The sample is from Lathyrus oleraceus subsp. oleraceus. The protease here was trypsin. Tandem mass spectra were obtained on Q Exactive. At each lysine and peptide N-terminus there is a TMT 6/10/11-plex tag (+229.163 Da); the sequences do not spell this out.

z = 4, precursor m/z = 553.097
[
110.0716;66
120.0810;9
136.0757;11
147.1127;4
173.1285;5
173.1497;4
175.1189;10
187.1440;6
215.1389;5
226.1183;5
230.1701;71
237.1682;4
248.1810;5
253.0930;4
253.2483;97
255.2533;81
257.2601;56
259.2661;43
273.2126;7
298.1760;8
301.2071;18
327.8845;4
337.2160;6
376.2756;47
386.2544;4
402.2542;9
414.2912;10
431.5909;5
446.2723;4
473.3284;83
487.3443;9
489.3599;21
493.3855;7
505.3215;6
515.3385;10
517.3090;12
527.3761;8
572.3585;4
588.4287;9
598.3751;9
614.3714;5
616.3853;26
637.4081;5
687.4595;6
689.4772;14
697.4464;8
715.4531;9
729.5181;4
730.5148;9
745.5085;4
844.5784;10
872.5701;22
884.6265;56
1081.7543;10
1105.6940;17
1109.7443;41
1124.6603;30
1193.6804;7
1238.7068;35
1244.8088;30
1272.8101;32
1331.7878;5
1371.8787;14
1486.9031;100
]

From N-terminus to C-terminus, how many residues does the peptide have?
The peptide has 13 residues.

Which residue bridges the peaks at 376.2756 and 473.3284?
A difference of 97.0528 is observed; it matches proline (P), residue mass 97.0528.

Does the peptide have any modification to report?
No modification to report.

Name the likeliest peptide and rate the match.
AIIKPQYVDHIPK
Estimated confidence: 0.99
Other candidates: none in contention

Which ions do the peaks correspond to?
376.2756  y1
473.3284  y2
237.1682  y2²⁺
301.2071  b1
414.2912  b2
527.3761  b3
884.6265  b4
1109.7443  b6
1272.8101  b7
1371.8787  b8
1486.9031  b9
273.2126  a1
1081.7543  a6
1244.8088  a7
110.0716  imm(H)
136.0757  imm(Y)
230.1701  whole tag

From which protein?
ABC transporter E member 2 (KIW84_076911, A0A9D5A1X5, Pisum sativum), residues 166 to 178.

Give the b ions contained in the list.
b1, b2, b3, b4, b6, b7, b8 and b9.

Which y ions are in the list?
y1 and y2.

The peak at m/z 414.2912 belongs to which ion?
m/z 414.2912 = b2; the first 2 residues (AI), charge 1+.